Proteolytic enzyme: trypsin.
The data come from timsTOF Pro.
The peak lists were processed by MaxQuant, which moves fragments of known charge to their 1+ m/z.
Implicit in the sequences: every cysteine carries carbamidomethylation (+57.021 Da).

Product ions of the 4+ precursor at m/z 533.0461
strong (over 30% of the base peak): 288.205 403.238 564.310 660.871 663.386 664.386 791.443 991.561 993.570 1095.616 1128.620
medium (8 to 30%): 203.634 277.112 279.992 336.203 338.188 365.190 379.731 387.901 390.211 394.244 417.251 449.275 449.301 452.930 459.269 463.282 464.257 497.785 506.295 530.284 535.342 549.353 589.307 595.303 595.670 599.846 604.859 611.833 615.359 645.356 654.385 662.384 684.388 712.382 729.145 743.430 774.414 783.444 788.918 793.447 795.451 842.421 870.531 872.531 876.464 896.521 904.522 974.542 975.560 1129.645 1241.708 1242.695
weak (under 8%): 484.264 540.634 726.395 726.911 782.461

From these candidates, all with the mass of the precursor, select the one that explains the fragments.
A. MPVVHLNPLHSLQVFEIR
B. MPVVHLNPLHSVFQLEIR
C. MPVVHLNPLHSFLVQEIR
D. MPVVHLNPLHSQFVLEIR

Option: A; peptide: MPVVHLNPLHSLQVFEIR. Number of matched b and y ions: 11 for A, 9 for B, 8 for C and 8 for D.

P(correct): 0.99
Fragment ions: [(288.205, "y2"), (336.203, "int. VVH"), (417.251, "y3"), (564.310, "y4"), (660.871, "b12-H2O++"), (663.386, "y5"), (726.911, "y12++"), (774.414, "y6-NH3"), (783.444, "b14++"), (791.443, "y6"), (904.522, "y7"), (974.542, "y8-NH3"), (991.561, "y8"), (1128.620, "y9"), (1241.708, "y10")]